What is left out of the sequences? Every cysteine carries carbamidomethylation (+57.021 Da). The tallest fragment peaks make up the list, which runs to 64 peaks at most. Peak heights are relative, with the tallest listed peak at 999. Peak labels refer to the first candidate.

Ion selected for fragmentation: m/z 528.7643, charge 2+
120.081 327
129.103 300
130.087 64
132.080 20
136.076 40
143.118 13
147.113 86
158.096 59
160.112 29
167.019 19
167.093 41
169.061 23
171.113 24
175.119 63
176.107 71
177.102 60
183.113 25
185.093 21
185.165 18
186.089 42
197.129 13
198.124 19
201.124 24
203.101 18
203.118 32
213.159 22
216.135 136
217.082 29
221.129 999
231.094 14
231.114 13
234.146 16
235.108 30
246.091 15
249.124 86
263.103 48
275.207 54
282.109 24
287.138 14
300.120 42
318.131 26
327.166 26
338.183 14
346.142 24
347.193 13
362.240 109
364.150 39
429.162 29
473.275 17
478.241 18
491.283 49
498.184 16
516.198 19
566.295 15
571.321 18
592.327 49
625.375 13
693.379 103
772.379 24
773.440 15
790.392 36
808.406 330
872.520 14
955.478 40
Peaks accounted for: Imm-F (120.081), y1-H2O (129.103), y1-NH3 (130.087), y1 (147.113), internal-TT-H2O (185.093), internal-SK-H2O (198.124), internal-TT (203.101), internal-SK (216.135), internal-DT (217.082), a2 (221.129), b2-H2O (231.114), internal-FD-CO (235.108), b2 (249.124), internal-FD (263.103), y2 (275.207), internal-DTT-H2O (300.120), internal-DTT (318.131), b3-H2O (346.142), y6++ (347.193), y3 (362.240), b3 (364.150), y4-H2O (473.275), y8++ (478.241), y4 (491.283), y5 (592.327), y6 (693.379), y7-H2O (790.392), y7 (808.406), y8 (955.478)
Suggested sequence: TFDTTESKK
Conf.: 0.99
Mods: none
Elemental formula: C45H73N11O18
Theoretical neutral mass: 1055.5135 Da
Error: +0.5 ppm
Share of listed intensity explained: 77%
Cleavage: one end was not made by the enzyme

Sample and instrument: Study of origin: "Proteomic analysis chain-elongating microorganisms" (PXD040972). Sample conditions: organism: Clostridium kluyveri-dominated enrichment culture; material: cell pellet; medium: mineral medium. Cleavage enzyme: trypsin. Fragment spectra were generated by HCD and measured on Q Exactive.